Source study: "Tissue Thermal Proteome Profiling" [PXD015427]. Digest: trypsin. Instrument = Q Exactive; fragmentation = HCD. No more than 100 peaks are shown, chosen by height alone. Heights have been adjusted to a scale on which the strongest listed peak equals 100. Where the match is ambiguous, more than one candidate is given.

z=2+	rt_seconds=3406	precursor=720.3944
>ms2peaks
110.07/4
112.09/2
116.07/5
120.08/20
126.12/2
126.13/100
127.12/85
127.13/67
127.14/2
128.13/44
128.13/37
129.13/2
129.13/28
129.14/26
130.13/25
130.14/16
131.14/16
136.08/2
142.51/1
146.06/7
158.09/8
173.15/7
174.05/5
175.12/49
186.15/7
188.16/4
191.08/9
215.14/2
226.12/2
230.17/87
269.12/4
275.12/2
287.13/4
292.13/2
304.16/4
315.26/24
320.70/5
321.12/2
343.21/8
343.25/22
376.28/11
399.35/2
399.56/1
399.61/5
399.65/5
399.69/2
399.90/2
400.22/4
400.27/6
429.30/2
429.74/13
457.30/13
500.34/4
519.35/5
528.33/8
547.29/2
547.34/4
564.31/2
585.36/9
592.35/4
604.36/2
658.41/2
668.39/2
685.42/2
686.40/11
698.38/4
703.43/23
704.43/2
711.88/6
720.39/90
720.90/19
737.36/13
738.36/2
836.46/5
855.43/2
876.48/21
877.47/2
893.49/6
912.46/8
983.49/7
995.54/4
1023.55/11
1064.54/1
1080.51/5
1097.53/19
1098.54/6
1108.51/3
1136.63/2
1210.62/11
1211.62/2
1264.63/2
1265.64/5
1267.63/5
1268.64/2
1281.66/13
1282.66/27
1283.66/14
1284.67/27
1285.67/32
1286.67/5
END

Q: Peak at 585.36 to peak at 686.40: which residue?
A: Measured gap 101.04 versus residue mass 101.05: a match to threonine (T).

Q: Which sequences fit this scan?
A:
1. [+229.1629]-LNAGTW[+3.9949]FLER (confidence 90%)

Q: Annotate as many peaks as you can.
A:
175.12  y1 +R
304.16  y2 +E
564.31  y4 +FL
855.43  y6 +TW[+3.9949]
912.46  y7 +G
983.49  y8 +A
1097.53  y9 +N
343.25  b1 +[+229.1629]-L
457.30  b2 +N
528.33  b3 +A
585.36  b4 +G
686.40  b5 +T
876.48  b6 +W[+3.9949]
1023.55  b7 +F
1136.63  b8 +L
158.09  y1-NH3
287.13  y2-NH3
400.22  y3-NH3
547.29  y4-NH3
737.36  y5-NH3
1080.51  y9-NH3
668.39  b5-H2O
315.26  a1
429.30  a2
500.34  a3
658.41  a5
995.54  a7
711.88  precursor-NH3^2
720.39  precursor^2
292.13  int TW[+3.9949]
112.09  imm(R-NH3)
120.08  imm(F)
230.17  tag ion
126.12  reporter ion
126.13  reporter ion
127.12  reporter ion
127.13  reporter ion
127.14  reporter ion
128.13  reporter ion
128.13  reporter ion
129.13  reporter ion
129.13  reporter ion
129.14  reporter ion
130.13  reporter ion
130.14  reporter ion
131.14  reporter ion
720.90  precursor^2 iso1
738.36  y5-NH3 iso1
877.47  b6 iso1
1098.54  y9 iso1

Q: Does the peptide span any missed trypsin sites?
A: There are none.

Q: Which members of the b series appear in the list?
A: b1, b2, b3, b4, b5, b6, b7 and b8.

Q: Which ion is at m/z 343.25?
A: The m/z 343.25 peak is b1, meaning the first residue (L), charge 1+.

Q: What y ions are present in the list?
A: y1, y2, y4, y6, y7, y8 and y9.